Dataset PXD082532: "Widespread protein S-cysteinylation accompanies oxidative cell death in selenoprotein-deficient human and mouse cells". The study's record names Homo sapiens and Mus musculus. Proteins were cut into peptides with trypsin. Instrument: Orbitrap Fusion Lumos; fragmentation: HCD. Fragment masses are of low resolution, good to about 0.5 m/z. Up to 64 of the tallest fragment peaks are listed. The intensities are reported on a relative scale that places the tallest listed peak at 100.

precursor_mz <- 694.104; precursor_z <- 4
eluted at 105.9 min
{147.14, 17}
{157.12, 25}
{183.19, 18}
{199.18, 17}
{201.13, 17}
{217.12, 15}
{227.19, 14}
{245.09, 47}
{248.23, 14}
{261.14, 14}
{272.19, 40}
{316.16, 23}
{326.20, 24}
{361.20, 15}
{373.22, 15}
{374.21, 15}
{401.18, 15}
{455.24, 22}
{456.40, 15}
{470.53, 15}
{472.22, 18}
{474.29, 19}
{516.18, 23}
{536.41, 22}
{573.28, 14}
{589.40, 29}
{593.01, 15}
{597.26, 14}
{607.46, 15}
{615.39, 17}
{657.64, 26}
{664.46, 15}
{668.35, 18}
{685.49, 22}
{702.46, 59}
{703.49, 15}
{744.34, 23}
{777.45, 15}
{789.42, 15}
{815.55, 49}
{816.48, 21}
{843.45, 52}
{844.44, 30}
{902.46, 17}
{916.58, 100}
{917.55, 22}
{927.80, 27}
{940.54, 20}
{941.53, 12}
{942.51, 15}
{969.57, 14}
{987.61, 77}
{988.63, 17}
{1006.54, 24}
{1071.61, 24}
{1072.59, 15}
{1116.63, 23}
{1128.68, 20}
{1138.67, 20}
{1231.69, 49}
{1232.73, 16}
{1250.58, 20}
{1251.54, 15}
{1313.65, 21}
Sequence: KHGLEVIYMIEPIDEYC[Nethylmaleimide]VQQLK
Confidence: almost certain
Formula: C126H197N29O37S2
Matched intensity: 26%
Bonds covered: 12 of 21
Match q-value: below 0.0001
Observed mass: 2772.387 Da
Peak assignments:
{147.14, 17} y1+
{157.12, 25} ?
{183.19, 18} ?
{199.18, 17} ?
{201.13, 17} ?
{217.12, 15} ?
{227.19, 14} ?
{245.09, 47} ?
{248.23, 14} b2-H2O+
{261.14, 14} ?
{272.19, 40} ?
{316.16, 23} ?
{326.20, 24} ?
{361.20, 15} ?
{373.22, 15} ?
{374.21, 15} ?
{401.18, 15} ?
{455.24, 22} ?
{456.40, 15} ?
{470.53, 15} ?
{472.22, 18} ?
{474.29, 19} ?
{516.18, 23} y4+
{536.41, 22} b9++
{573.28, 14} ?
{589.40, 29} ?
{593.01, 15} b10++
{597.26, 14} ?
{607.46, 15} ?
{615.39, 17} y5+
{657.64, 26} b11++
{664.46, 15} b6+
{668.35, 18} ?
{685.49, 22} ?
{702.46, 59} ?
{703.49, 15} ?
{744.34, 23} ?
{777.45, 15} b7+
{789.42, 15} ?
{815.55, 49} ?
{816.48, 21} ?
{843.45, 52} y6+
{844.44, 30} y6+ isotope
{902.46, 17} ?
{916.58, 100} ?
{917.55, 22} ?
{927.80, 27} ?
{940.54, 20} b8+
{941.53, 12} b8+ isotope
{942.51, 15} ?
{969.57, 14} ?
{987.61, 77} ?
{988.63, 17} ?
{1006.54, 24} y7+
{1071.61, 24} b9+
{1072.59, 15} b9+ isotope
{1116.63, 23} ?
{1128.68, 20} ?
{1138.67, 20} ?
{1231.69, 49} ?
{1232.73, 16} ?
{1250.58, 20} y9+
{1251.54, 15} y9+ isotope
{1313.65, 21} b11+